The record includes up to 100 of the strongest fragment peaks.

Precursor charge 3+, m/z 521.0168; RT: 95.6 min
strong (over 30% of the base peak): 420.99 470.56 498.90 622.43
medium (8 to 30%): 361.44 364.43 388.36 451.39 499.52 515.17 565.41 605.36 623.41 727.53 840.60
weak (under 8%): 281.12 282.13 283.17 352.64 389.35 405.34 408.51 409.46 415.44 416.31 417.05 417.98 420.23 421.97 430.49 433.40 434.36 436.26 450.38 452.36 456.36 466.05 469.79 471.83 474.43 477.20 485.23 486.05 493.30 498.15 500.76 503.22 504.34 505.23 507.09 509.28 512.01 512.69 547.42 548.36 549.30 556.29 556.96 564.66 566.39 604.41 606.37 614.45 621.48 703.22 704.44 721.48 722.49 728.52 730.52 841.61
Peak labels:
451.39,y1
565.41,y2
283.17,y2²⁺
622.43,y3
721.48,y4
361.44,y4²⁺
417.98,y5²⁺
614.45,b3
727.53,b4
364.43,b4²⁺
840.60,b5
420.99,b5²⁺
470.56,b6²⁺
498.90,b7²⁺
548.36,y2-NH3
604.41,y3-H2O
605.36,y3-NH3
515.17,parent-H2O³⁺
452.36,y1 iso1
549.30,y2-NH3 iso1
566.39,y2 iso1
606.37,y3-NH3 iso1
623.41,y3 iso1
722.49,y4 iso1
728.52,b4 iso1
841.61,b5 iso1
Leading candidate: [+304.2071]-LPVLLVGNK[+304.2071]
P(correct): 0.35
Also possible: [+304.2071]-LPVILVGNK[+304.2071] (prob. 0.35)

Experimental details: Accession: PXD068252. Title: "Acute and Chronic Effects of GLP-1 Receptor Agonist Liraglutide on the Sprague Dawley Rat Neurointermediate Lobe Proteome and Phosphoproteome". Sampled organism(s): Rattus norvegicus. Experimental condition: material: neurointermediate lobe of pituitary; strain: Sprague Dawley; fraction: 12. Enzyme: trypsin. Mass spectrometer: Orbitrap Fusion Lumos. Fragmentation method: CID. The fragment scans are low resolution (about ±0.5 m/z).